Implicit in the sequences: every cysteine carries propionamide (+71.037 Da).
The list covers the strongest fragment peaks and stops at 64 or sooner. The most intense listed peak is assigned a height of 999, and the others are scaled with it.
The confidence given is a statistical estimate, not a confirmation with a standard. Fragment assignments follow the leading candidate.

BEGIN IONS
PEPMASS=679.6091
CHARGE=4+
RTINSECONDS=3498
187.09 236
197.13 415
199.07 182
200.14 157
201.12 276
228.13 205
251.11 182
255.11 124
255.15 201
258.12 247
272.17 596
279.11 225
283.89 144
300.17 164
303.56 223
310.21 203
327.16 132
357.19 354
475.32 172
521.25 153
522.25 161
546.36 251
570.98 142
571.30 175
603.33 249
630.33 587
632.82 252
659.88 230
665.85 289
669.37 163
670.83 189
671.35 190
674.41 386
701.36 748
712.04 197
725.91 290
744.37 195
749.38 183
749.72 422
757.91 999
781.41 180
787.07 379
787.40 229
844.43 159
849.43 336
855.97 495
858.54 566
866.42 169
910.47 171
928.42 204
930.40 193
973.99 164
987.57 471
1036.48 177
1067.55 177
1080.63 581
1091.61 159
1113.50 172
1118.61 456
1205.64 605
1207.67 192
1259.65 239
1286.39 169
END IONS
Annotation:
y4	475.32
y5	546.36
y6	674.41
y8	858.54
y9	987.57
y10	1118.61
y11	1205.64
y11++	603.33
y12++	659.88
y18++	973.99
y21+++	749.38
y22+++	787.07
b3	357.19
y21+++ 13C	749.72
Call: VAWINGKQEEGANLSMEALQASLKK
ID confidence: high, 90%
Not ruled out: -
Modified residues: none
Molecular formula: C118H195N33O38S
Calculated monoisotopic mass: 2714.4061 Da
Precursor mass error: +0.4 ppm
Intensity explained: 28%
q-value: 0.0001
Taxon: Bos taurus
Precursor neutral mass: 2714.407 Da

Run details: This sample is of Bos taurus origin. The sample: strain: German Holstein; material: kidney cortex and medulla; medium: total mixed ration, 15% crude protein. Cleaved with trypsin. These spectra were measured on Q Exactive HF.